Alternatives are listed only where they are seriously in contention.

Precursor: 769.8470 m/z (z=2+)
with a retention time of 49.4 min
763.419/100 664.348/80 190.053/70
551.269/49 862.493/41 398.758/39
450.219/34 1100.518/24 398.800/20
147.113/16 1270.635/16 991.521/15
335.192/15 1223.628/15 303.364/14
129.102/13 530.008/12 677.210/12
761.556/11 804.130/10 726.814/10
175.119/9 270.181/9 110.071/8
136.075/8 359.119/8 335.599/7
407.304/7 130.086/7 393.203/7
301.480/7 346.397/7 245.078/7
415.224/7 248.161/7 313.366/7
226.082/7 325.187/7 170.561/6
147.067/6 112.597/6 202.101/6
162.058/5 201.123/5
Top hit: (ac)-M(ox)ENDEVVLTDSTK
Posterior probability: 0.99
Alternative assignments: none
Modified residues: acetylation on the N-terminus and oxidation on M1
Precursor mass error: -1.5 ppm
Intensity explained: 62%
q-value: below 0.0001
Neutral mass: 1537.679 Da
Assignments: 129.10 [y1-H2O], 130.09 [y1-NH3], 147.11 [y1], 162.06 [a1], 190.05 [b1], 245.08 [int DE], 248.16 [y2], 335.19 [y3], 359.12 [int END], 450.22 [y4], 551.27 [y5], 664.35 [y6], 677.21 [b5], 763.42 [y7], 862.49 [y8], 991.52 [y9]

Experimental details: Sample species: Schistosoma mansoni. The sample: material: esophageal fragment of adult worm; time: adult, 45 days after mouse infection. The digestion used trypsin. What were the spectra measured on? Q Exactive HF.